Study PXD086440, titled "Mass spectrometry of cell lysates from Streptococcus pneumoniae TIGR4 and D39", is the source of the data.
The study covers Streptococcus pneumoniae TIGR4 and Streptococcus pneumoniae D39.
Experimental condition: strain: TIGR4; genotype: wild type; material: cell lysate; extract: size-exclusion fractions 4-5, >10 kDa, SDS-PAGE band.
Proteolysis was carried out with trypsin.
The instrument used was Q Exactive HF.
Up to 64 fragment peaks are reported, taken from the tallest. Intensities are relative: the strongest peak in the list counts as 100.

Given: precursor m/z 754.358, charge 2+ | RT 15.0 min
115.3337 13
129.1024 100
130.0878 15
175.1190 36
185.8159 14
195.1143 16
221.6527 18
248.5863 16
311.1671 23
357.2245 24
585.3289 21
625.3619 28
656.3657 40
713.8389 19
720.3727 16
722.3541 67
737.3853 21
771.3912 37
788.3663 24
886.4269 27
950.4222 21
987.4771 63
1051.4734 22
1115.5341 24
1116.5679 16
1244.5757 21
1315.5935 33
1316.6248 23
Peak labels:
mz,ion
175.1190,y1
311.1671,b3-H2O
357.2245,y3-CH4SO
720.3727,y6
722.3541,prec-CH4SO 2+
886.4269,y8-CH4SO
950.4222,y8
987.4771,y9-CH4SO
1051.4734,y9
1115.5341,y10-CH4SO
1244.5757,y11-CH4SO
1315.5935,b12-H2O
Proposed peptide: KAEQTDDAVEVM[Oxidation]R
Probability correct: 0.90
Alternative assignments: none in contention
Monoisotopic mass: 1506.6984 Da; Share of listed intensity explained: 47%; Cleavages seen: 4 of 12; Protein match: DhaL domain-containing protein (SP_0443, A0A0H2UNS2); Position in protein: 145-157; Precursor neutral mass: 1506.701 Da; Order not shown by the fragments: K1-Q4, A8-M12